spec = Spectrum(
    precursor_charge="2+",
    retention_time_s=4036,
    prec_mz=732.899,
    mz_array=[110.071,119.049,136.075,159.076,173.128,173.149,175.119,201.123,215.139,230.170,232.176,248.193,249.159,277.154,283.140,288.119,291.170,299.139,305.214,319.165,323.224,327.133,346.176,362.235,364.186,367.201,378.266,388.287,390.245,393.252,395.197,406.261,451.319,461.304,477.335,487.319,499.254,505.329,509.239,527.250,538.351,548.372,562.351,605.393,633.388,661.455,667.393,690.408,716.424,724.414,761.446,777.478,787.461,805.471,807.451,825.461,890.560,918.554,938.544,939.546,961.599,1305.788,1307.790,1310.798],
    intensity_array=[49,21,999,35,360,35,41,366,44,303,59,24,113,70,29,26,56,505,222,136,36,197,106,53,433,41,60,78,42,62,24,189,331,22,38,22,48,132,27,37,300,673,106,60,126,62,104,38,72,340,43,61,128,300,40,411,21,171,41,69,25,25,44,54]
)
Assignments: 136.08 -> Imm-Y; 299.14 -> int. YY-CO; 364.19 -> b_3; 825.46 -> y_5; 201.12 -> b_2; 173.13 -> a_2; 724.41 -> y_4; 451.32 -> y_1; 538.35 -> y_2; 305.21 -> cleaved tag; 327.13 -> int. YY; 249.16 -> int. IY-CO; 346.18 -> b_3-H2O; 667.39 -> y_3; 277.15 -> int. IY; 499.25 -> a_4; 215.14 -> int. IT; 938.54 -> y_6; 807.45 -> y_5-H2O; 527.25 -> b_4; 159.08 -> int. TG; 509.24 -> b_4-H2O; 288.12 -> int. TGE
Likeliest peptide: SIYYITGESK[+304.2071] [99%]
Modifications: a TMTpro tag on K10; Chemical formula: C61[13C]7H106N12[15N]2O21; Monoisotopic mass: 1463.7833 Da; Intensity explained: 59%; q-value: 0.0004; From protein: Heat shock protein HSP 90-beta (Hsp90ab1, P11499); Position in protein: 482-491; Stretches of unproven order: S1-I2

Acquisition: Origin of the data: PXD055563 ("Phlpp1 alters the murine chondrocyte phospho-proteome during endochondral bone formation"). The sample analysed here came from Mus musculus. Protease used: trypsin. MS used: Orbitrap Fusion Lumos.